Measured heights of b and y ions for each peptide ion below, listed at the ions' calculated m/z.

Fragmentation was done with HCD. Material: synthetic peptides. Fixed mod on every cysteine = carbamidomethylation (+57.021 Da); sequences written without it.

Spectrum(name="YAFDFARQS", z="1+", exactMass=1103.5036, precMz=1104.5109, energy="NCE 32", productMz=np.array([234.108,235.108,382.176,390.210,461.247,497.203,608.315,644.271,715.309,723.342,870.410,871.410,941.448,999.468]), I=np.array([6,17,7,5,7,20,100,5,6,6,2,31,2,15]), assignment=["y2","b2","b3","y3","y4","b4","y5","b5","b6","y6","y7","b7","y8","b8"])

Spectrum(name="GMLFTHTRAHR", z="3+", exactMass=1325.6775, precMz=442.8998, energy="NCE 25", productMz=np.array([175.119,189.069,270.162,302.153,312.178,320.686,383.215,389.215,439.739,449.222,472.742,513.273,539.316,550.269,569.815,576.790,635.335,687.328]), I=np.array([5,14,1,4,1,2,1,4,28,1,1,79,1,1,100,1,1,1]), assignment=["y1","b2","y4 2+","b3","y2","y5 2+","y3","y6 2+","y7 2+","b4","b8 2+","y8 2+","y4","b5","y9 2+","b10 2+","y10 2+","b6"])

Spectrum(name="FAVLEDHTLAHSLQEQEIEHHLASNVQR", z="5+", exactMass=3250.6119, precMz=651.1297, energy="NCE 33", productMz=np.array([175.119,219.113,303.178,318.181,402.246,412.212,462.754,516.289,531.284,549.285,595.805,603.321,607.304,617.814,644.329,650.318,673.340,674.358,716.868,717.872,719.026,742.705,780.400,780.898,781.902,787.442,814.082,822.400,845.419,846.423,859.769,860.094,898.111,909.448,910.452,924.501,941.125,965.990,978.820,1009.506,1061.560,1190.603]), I=np.array([41,100,5,15,5,4,53,9,39,5,11,47,4,5,6,10,9,79,21,6,4,6,10,14,8,63,13,8,28,13,14,12,7,21,14,34,12,13,10,19,11,6]), assignment=["y1","b2","y2","b3","y3","b11 3+","y8 2+","y4","y9 2+","b10 2+","y10 2+","y5","b16 3+","b11 2+","y16 3+","b17 3+","y17 3+","y6","y12 2+","b13 2+","y18 3+","y19 3+","y20 3+","y13 2+","b14 2+","y7","y21 3+","b21 3+","y14 2+","b15 2+","y22 3+","b22 3+","y23 3+","y15 2+","b16 2+","y8","y24 3+","y16 2+","y25 3+","y17 2+","y9","y10"])

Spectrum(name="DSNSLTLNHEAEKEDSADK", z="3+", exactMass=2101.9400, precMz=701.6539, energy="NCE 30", productMz=np.array([147.113,203.066,262.140,317.109,404.141,420.209,535.236,561.251,618.273,629.781,664.278,686.802,743.344,784.863,792.373,793.868,842.376,845.400,850.410,893.926,921.411,921.416,950.948,992.453,1121.496,1258.555]), I=np.array([12,15,8,7,15,12,6,2,3,10,6,22,26,7,8,100,7,2,50,50,6,6,24,11,8,3]), assignment=["y1","b2","y2","b3","b4","y4","y5","y10 2+","b6","y11 2+","y6","y12 2+","y13 2+","b14 2+","y7","y14 2+","b15 2+","b8","y15 2+","y16 2+","b17 2+","y8","y17 2+","y9","y10","y11"])

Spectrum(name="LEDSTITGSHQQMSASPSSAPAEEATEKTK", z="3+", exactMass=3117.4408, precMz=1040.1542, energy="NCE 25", productMz=np.array([243.134,248.160,358.161,376.255,445.193,505.298,546.241,552.283,587.801,606.346,631.317,649.305,659.325,677.383,714.825,723.360,758.341,760.372,766.876,793.859,802.394,806.425,837.375,845.910,885.902,911.430,929.418,935.468,972.934,975.460,1006.505,1008.452,1039.489,1041.485,1103.558,1108.018,1151.534,1169.543,1174.595,1180.045,1221.540,1230.569,1261.627,1287.111,1297.602,1337.635,1348.659,1381.151,1428.642,1438.664,1445.712,1503.186,1515.674,1532.744,1586.712,1603.781,1673.744,1690.813]), I=np.array([8,4,6,5,3,2,5,22,7,5,7,4,6,5,3,73,3,3,24,5,4,6,15,7,2,3,2,6,4,3,5,10,3,2,100,6,4,4,10,19,3,40,8,14,5,7,10,6,8,12,44,2,4,9,9,2,21,3]), assignment=["b2","y2","b3","y3","b4","y4","b5","y10 2+","y11 2+","y5","y12 2+","b12 2+","b6","y6","b13 2+","y14 2+","b14 2+","b7","y15 2+","b15 2+","y16 2+","y7","b16 2+","y17 2+","b17 2+","y18 2+","b18 2+","y8","b19 2+","y19 2+","y9","b20 2+","y20 2+","b10","y10","y21 2+","y22 2+","b11","y11","y23 2+","b24 2+","y24 2+","y12","y25 2+","b12","y26 2+","y13","y27 2+","b13","y28 2+","y14","y29 2+","b14","y15","b15","y16","b16","y17"])

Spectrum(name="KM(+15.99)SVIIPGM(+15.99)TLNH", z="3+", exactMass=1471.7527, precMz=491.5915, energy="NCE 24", productMz=np.array([156.077,270.120,276.138,288.165,316.147,344.707,383.204,393.184,449.726,462.238,484.251,575.322,631.287,672.836,688.308,688.406,785.361,842.480]), I=np.array([10,2,1,1,1,1,1,100,4,6,4,53,4,4,4,35,42,1]), assignment=["y1","y2","b2","b5 2+","y5 2+","b6 2+","y3","y7 2+","y8 2+","b4","y4","b5","y5","y12 2+","y6","b6","y7","b8"])

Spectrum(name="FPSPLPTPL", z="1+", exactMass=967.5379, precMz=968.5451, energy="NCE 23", productMz=np.array([229.155,245.128,332.160,427.255,429.213,540.339,542.297,637.392,639.350,724.424,740.398,821.477,837.451]), I=np.array([26,3,3,53,3,2,100,82,7,31,89,11,4]), assignment=["y2","b2","b3","y4","b4","y5","b5","y6","b6","y7","b7","y8","b8"])